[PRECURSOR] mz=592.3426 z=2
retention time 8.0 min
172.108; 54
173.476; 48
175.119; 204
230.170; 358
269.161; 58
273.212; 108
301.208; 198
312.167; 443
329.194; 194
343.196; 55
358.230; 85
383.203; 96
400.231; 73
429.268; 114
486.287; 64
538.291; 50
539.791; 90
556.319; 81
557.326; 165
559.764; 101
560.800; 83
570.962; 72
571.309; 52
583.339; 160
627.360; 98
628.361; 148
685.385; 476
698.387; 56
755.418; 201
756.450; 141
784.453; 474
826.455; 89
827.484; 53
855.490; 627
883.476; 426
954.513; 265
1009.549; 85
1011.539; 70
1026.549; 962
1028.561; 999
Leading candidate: [TMT6plex]-AGAGAAGVAPGR
ID confidence: 99%
Chemical formula: C47[13C]4H87N16[15N]O15; Backbone bonds with an ion: 10 of 11; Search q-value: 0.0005; Protein: Pherophorin domain-containing protein (CHLRE_11g482952v5, A0A2K3D8W3); Location: 2279-2290
Fragment assignments:
- 175.119: y1
- 230.170: intact tag
- 273.212: a1
- 301.208: b1
- 312.167: y3-NH3
- 329.194: y3
- 358.230: b2
- 383.203: y4-NH3
- 400.231: y4
- 429.268: b3
- 486.287: b4
- 556.319: y6
- 557.326: b5
- 583.339: prec-H2O++
- 627.360: y7
- 628.361: b6
- 685.385: b7
- 755.418: y9
- 784.453: b8
- 826.455: y10
- 855.490: b9
- 883.476: y11

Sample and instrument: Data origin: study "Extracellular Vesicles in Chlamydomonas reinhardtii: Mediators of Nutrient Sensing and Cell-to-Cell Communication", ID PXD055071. The sample derives from Chlamydomonas reinhardtii. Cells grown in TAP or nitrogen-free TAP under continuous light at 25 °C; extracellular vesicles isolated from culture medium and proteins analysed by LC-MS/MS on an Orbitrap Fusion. Sample conditions: material: extracellular vesicles from culture medium. Digested with trypsin. Mass spectrometer: Orbitrap Fusion. Fragmentation method: HCD.